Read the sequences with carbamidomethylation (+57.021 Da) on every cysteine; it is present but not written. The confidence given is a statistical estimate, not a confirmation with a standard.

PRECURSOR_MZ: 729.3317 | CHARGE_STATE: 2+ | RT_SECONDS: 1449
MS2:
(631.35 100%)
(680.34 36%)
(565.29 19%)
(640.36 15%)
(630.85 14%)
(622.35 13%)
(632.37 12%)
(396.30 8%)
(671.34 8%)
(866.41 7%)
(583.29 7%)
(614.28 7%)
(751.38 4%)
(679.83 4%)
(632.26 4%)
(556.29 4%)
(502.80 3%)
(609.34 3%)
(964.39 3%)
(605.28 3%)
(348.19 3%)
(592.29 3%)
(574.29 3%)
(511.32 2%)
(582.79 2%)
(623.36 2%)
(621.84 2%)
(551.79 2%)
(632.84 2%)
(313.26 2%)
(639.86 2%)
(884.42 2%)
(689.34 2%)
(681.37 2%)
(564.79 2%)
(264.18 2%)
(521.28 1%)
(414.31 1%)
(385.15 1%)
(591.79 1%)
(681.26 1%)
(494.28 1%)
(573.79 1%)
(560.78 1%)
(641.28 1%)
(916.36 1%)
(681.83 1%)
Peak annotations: 313.26 [y2], 494.28 [y3], 521.28 [b5], 964.39 [b8], 396.30 [y3-H3PO4], 511.32 [y4-H3PO4], 551.79 [y8-H3PO4++], 591.79 [y8-H2O++], 751.38 [b7-H3PO4], 866.41 [b8-H3PO4], 605.28 [b10-H3PO4++], 680.34 [parent-H3PO4++]
Sequences that fit:
  AGETR[Label:13C(6)]FT[Phospho]DT[Phospho]R[Label:13C(6)]K[Label:2H(4)] (confidence 0.90)
  AGET[Phospho]R[Label:13C(6)]FTDT[Phospho]R[Label:13C(6)]K[Label:2H(4)] (confidence 0.05)
Same sequence; the site is what is uncertain.
Precursor mass error: +2.4 ppm
Matched intensity: 22%
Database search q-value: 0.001
Protein: Elongation factor 2 (EEF2, P13639)
Observed mass: 1456.649 Da

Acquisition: Species sampled: Homo sapiens. Proteolytic enzyme: trypsin. Precursors were fragmented using HCD; instrument: Q Exactive HF-X.